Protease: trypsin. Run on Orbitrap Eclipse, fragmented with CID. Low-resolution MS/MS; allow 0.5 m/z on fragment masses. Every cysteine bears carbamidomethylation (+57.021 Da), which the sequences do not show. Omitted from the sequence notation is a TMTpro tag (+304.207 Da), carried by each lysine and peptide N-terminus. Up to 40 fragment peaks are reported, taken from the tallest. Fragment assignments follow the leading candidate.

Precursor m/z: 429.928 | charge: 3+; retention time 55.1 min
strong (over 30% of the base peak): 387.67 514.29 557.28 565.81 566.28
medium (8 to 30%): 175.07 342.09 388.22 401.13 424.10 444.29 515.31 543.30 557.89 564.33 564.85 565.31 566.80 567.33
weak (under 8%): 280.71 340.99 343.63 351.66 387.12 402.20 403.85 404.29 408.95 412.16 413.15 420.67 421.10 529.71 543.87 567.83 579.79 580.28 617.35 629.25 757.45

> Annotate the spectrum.
387.67 b4++, 557.28 b7++, 514.29 y4+, 175.07 y1+, 401.13 y3+, 424.10 prec-H2O+++, 515.31 y4+ 13C, 543.30 b2-NH3+, 444.29 b5++, 404.29 b1+, 280.71 b2++, 629.25 y5+, 757.45 b4-NH3+, 402.20 y3+ 13C

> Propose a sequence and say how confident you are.
VRVDLPER (confident)

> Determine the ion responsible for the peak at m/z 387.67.
The signal at m/z 387.67 is annotated b4++: the first 4 residues (VRVD), charge 2+.

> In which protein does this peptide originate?
ATP-binding protein (J4032_08620, A0ABY3WG97), residues 606 to 613; it is shared, with other genes numbering 1.

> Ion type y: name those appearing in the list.
y1, y3, y4 and y5.